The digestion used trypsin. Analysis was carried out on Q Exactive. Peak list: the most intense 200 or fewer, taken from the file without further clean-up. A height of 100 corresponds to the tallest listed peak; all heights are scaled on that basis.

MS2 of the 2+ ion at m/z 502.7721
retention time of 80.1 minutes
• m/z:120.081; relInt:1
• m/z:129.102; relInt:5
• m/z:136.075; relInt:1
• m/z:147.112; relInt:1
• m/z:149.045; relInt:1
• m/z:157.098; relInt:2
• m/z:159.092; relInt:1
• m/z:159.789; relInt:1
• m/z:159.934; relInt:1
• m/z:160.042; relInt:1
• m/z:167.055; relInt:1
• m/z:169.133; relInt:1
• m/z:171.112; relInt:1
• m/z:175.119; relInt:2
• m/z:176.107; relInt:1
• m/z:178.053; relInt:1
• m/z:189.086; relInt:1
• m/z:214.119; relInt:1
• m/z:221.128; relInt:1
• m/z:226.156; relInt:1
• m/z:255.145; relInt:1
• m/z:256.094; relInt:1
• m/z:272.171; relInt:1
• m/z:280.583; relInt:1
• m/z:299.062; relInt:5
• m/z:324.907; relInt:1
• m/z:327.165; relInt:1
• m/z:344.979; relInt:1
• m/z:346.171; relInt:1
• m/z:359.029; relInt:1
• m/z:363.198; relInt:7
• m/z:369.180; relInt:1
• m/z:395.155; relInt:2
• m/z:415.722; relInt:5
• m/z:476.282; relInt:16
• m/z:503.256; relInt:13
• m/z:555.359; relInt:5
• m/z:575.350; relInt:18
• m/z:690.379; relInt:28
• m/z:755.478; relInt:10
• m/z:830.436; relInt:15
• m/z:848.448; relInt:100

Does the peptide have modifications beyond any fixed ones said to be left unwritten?
Yes; carbamylation on the N-terminus.

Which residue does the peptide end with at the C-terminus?
Arginine [R].

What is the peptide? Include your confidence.
(carb)-IGTDVLSTR
Assignment confidence: 0.90

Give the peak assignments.
a1 129.102
b1 157.098
y1 175.119
internal ST 189.086
b2 214.119
y3-NH3 346.171
y3 363.198
y8-H2O²⁺ 415.722
y4 476.282
y5 575.350
y6 690.379
y8 848.448

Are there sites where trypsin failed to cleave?
No missed cleavages.

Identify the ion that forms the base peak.
m/z: 848.448 | Ion: y8 | Description: the last 8 residues (GTDVLSTR), charge 1+

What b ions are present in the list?
b1 and b2.

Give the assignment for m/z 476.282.
You are looking at y4 at m/z 476.282, which corresponds to the last 4 residues (LSTR), charge 1+.